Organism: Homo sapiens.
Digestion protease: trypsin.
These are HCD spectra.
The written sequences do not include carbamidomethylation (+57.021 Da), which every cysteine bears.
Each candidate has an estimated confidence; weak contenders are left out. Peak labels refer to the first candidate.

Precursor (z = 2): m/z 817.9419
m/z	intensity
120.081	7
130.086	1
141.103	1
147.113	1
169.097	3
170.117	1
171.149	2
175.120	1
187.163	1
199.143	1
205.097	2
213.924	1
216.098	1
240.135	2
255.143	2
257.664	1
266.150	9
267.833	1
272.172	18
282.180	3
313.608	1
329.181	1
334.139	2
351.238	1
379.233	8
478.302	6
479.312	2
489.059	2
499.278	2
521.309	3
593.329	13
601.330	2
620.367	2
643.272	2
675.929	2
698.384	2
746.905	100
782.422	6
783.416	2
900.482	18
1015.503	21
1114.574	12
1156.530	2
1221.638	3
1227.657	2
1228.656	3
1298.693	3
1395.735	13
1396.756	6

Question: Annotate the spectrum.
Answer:
| m/z | ion |
|---|---|
| 175.12 | y1 +R |
| 272.17 | y2 +P |
| 601.33 | y5 +LSE |
| 900.48 | y8 +GLE |
| 1015.50 | y9 +N[Deamidated] |
| 1114.57 | y10 +V |
| 1227.66 | y11 +L |
| 1298.69 | y12 +A |
| 1395.74 | y13 +P |
| 698.38 | y13(2+) |
| 746.91 | y14(2+) +P |
| 782.42 | y15(2+) +A |
| 240.14 | b3 +AAP |
| 521.31 | b6 +PAL |
| 255.14 | y2-17 |
| 141.10 | int AP-28 |
| 169.10 | int AP |
| 266.15 | int APP |
| 282.18 | int PAL |
| 379.23 | int PPAL |
| 478.30 | int PPALV |
| 593.33 | int PPALVN[Deamidated] |
| 1228.66 | y11 isotope |

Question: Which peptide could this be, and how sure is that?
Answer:
#1 AAPPALVN[Deamidated]GLELSEPR	99%

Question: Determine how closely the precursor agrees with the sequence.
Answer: Since the calculated m/z is 817.9410, the error works out to +1.0 ppm.

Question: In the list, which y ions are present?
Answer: y1, y2, y5, y8, y9, y10, y11, y12, y13, y14 and y15.